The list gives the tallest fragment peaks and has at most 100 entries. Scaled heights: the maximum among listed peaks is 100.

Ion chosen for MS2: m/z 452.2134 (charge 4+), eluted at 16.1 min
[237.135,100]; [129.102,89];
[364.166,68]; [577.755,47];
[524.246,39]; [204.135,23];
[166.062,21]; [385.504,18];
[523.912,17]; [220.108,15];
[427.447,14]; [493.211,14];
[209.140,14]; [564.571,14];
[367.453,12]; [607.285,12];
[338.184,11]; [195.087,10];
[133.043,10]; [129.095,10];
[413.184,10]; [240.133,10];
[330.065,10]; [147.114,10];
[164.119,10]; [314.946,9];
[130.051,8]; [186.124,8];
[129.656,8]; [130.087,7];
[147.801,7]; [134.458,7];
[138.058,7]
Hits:
#1 VHTGEKPFKC(+57.02)EEC(+57.02)GK, 99%
Calculated monoisotopic mass: 1804.8236 Da; Error: +0.5 ppm; Share of listed intensity explained: 73%; Backbone bonds with an ion: 9 of 14; Order not fixed by the main ion series: G4-E5, P7-E11
Fragment annotation: y1-H2O (129.102), y1-NH3 (130.087), Imm-C(cam) (133.043), y1 (147.114), y2-H2O (186.124), y2 (204.135), a2 (209.140), b2 (237.135), b3 (338.184), y3 (364.166), y9³⁺ (385.504), y14⁴⁺ (427.447), y4 (493.211), y13³⁺ (523.912), b5 (524.246), y9²⁺ (577.755)

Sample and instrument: This sample is of Homo sapiens origin. The enzyme used for digestion was trypsin. Fragmentation by HCD.